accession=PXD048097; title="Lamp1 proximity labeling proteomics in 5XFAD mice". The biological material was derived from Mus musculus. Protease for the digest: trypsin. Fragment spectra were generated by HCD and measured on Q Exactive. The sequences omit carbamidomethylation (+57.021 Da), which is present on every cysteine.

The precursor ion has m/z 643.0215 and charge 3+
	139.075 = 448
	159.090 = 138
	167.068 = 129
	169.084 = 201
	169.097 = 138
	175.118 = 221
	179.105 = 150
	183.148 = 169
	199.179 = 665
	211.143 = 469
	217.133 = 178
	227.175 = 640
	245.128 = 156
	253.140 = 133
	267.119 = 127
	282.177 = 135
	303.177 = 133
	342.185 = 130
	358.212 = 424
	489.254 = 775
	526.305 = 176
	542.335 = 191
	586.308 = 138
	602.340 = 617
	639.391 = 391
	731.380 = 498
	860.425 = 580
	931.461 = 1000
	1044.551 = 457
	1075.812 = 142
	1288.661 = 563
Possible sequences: {"LLAPLMPFLAEELWQR": 0.99}
Formula: C92H143N21O22S
Bond coverage: 10 of 15
Precursor neutral mass: 1926.043 Da
Matched peaks: 175.118 is y1, 303.177 is y2, 489.254 is y3, 245.128 is y3^2, 602.340 is y4, 731.380 is y5, 860.425 is y6, 931.461 is y7, 1044.551 is y8, 1288.661 is y10, 227.175 is b2, 639.391 is b6, 199.179 is a2, 169.097 is int(AP), 183.148 is int(PL-CO), 211.143 is int(PL), 342.185 is int(PLM), 358.212 is int(PFL), 586.308 is int(PLMPF), 159.090 is W immonium